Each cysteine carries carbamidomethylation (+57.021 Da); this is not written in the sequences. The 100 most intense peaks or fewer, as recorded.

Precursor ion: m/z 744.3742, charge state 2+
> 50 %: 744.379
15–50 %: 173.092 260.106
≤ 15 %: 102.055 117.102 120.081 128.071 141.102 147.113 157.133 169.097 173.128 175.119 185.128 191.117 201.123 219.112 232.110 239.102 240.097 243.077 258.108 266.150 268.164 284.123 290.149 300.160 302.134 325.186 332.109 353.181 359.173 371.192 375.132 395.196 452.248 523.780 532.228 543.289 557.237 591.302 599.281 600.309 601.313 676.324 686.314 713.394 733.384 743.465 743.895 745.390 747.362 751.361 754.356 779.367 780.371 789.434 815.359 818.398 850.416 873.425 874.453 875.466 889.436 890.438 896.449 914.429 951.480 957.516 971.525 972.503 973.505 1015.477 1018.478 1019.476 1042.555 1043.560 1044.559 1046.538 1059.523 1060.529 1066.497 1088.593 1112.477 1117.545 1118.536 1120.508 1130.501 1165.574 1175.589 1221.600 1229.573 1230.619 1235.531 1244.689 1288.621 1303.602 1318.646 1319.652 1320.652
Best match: EQIVEAAASGDLER
Reliability: 99%
Other candidates: nothing close
Elemental formula: C61H102N18O25
Calculated mass: 1486.7264 Da
Error: +5.0 ppm
Bonds covered: 8 of 13
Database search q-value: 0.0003
Measured neutral mass: 1486.734 Da
Assignments:
mz,ion
175.119,y1
676.324,y6
747.362,y7
818.398,y8
889.436,y9
1018.478,y10
1117.545,y11
1230.619,y12
258.108,b2
371.192,b3
240.097,b2-H2O
353.181,b3-H2O
452.248,b4-H2O
102.055,a1
890.438,y9 iso1
1019.476,y10 iso1
Another precursor seems to contribute: VCVDTVESGFM(ox)TK (2+, m/z 744.84): y1 147.113, b2 260.106, b3 359.173, y3 395.196, y5 599.281, y6 686.314, y7 815.359, y8 914.429, y9 1015.477, y10 1130.501, y11 1229.573

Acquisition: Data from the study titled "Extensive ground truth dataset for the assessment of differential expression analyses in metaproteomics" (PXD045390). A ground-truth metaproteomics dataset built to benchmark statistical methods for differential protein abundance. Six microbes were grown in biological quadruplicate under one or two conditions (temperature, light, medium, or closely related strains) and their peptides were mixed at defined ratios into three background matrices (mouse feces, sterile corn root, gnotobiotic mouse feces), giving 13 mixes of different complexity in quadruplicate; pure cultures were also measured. Protein cleavage by trypsin. The fragmentation method was HCD, and the measurements were made on Orbitrap Exploris 480.